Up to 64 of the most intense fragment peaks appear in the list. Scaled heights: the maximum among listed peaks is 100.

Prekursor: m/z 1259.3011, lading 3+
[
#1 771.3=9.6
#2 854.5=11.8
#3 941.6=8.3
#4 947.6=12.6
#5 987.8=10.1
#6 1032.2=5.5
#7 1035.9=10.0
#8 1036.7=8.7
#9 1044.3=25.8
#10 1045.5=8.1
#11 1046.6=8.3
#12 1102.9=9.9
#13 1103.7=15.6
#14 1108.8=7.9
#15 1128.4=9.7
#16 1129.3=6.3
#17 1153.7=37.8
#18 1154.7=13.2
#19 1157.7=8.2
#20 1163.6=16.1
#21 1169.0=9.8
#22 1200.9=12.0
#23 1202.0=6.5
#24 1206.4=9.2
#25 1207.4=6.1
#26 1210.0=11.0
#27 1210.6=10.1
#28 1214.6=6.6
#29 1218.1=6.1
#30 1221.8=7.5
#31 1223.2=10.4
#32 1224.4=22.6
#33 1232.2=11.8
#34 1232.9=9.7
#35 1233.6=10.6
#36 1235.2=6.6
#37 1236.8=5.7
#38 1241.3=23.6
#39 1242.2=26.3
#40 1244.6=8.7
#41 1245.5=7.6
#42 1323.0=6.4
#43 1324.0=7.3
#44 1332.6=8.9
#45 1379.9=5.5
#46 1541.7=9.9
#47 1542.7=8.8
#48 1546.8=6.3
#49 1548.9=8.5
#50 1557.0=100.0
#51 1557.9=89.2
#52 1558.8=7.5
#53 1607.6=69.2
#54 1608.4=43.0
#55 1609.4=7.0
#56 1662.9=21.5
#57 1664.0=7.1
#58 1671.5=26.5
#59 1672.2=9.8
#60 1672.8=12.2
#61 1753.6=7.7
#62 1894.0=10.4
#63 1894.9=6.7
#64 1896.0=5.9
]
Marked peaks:
771.3  y15^2+
941.6  b18-18^2+
947.6  y9
987.8  y19^2+
1044.3  y10
1045.5  y10 isotope
1102.9  y22^2+
1153.7  y23^2+
1157.7  y11 or b22-18^2+
1169.0  y33^3+
1210.0  y24^2+ or b23^2+
1244.6  y12 or b11
1323.0  y26^2+
1379.9  y27^2+
1541.7  y15
1542.7  y15 isotope
1557.0  y30^2+
1607.6  y31^2+
1671.5  y32^2+
Proposed peptides: {"SALYQTPEQLILITGSSPSTFPSLSLPNC[Carbamidomethyl]GSSAHSK": "90%"}
PTMs: carbamidomethylation on C29 | Molecular formula: C165H263N43O56S | Calculated monoisotopic mass: 3774.8775 Da | Precursor mass error: +1.1 ppm | Source protein: SRCR domain-containing protein (CHLRE_02g099350v5, A0A2K3E279) | Location: 1115-1150 | Organism: Chlamydomonas reinhardtii | Precursor neutral mass: 3774.881 Da | Stretches of unproven order: S1-L3, P7-Q9, G15-S17, P18-F21, P22-L26, N28-K36

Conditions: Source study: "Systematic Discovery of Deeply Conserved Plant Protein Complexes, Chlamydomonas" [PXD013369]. Sample: Chlamydomonas reinhardtii. Conditions of this sample: run type: fraction series; strain: UTEX 2337 (cell wall-less); material: whole cells; extract: nuclear extract (CelLytic PN kit); method: size exclusion fractionation (BioSep-SEC-s4000), Orbitrap Fusion; fraction: 14. enzyme=trypsin. Fragments were measured at unit resolution, so match them within 0.5 m/z.